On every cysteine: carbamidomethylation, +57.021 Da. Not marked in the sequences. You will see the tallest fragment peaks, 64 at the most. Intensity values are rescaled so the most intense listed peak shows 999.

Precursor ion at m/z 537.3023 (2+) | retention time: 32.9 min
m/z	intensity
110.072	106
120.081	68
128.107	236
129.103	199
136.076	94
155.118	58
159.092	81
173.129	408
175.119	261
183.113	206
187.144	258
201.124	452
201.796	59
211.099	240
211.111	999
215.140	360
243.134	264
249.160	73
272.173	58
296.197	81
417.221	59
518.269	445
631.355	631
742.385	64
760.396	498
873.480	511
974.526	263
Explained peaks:
- y1, 175.119
- y4, 417.221
- y5, 518.269
- y6, 631.355
- y7, 760.396
- y8, 873.480
- y9, 974.526
- b2, 201.124
- y7-H2O, 742.385
- b2-H2O, 183.113
- b3-H2O, 296.197
- a2, 173.129
- TL-CO internal, 187.144
- TL internal, 215.140
- LE internal, 243.134
Interpretation: VTLELTNGAR (confidence 0.99)
Modified residues: none; Precursor error: +2.2 ppm; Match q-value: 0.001; Residues whose order the peaks leave open: N7-A9

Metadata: The sample comes from Macrostomum lignano. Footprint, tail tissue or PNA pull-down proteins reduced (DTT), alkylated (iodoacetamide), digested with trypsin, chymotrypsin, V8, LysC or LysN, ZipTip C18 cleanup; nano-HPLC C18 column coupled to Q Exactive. Conditions of this sample: strain: DV1; material: tail tissue; extract: deglycosylated. Digestion: trypsin. Note that the data were acquired on Q Exactive with HCD fragmentation.